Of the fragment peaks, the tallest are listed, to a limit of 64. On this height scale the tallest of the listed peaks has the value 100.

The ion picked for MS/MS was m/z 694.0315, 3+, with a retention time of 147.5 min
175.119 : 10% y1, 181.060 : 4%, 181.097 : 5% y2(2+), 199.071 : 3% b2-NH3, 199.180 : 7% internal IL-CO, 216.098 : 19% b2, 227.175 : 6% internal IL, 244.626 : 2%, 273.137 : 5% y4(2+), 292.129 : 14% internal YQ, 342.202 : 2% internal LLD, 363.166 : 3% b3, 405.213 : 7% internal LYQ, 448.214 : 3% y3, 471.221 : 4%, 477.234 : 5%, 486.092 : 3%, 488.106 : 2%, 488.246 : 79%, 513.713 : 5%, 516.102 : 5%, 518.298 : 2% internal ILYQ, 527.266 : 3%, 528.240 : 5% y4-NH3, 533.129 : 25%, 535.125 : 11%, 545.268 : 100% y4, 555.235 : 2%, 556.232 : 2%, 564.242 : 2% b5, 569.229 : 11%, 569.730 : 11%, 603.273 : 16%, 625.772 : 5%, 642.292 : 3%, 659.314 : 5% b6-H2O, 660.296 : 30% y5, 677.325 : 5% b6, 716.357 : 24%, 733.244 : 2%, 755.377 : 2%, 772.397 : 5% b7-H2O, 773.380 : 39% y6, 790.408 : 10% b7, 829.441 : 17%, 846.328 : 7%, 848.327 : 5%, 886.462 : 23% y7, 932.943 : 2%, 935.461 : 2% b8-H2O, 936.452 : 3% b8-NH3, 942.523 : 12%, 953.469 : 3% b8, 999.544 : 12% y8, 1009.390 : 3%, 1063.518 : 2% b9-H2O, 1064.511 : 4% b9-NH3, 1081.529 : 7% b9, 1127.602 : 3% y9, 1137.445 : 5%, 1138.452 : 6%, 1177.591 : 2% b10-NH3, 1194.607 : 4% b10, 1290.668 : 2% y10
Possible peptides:
  SQFNSILYQLLLDPSE[+57.0215]R, 70%
  anything else, 30%
Precursor neutral mass: 2079.073 Da

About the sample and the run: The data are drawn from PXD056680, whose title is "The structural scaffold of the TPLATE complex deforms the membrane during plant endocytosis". Sample from Arabidopsis thaliana. Protein digestion was performed with trypsin.